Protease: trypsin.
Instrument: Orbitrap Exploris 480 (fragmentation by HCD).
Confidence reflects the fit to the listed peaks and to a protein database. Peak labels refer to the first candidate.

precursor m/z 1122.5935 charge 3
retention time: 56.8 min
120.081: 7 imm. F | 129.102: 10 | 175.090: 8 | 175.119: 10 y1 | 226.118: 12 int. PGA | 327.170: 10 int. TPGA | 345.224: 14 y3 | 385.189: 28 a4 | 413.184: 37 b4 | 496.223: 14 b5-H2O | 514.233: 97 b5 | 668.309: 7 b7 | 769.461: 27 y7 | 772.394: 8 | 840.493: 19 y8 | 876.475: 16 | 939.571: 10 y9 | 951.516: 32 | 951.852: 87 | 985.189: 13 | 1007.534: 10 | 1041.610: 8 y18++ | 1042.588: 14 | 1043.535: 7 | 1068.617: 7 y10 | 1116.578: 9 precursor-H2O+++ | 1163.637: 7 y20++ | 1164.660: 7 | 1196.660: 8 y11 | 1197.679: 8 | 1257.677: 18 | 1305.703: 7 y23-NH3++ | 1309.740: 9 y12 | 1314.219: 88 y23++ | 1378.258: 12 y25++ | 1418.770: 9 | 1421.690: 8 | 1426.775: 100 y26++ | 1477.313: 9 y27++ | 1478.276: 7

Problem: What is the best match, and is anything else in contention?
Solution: [-17.0265]-QVCVTPGAPGFEDKIRDFIIQEVAPLVDAVR [0.99]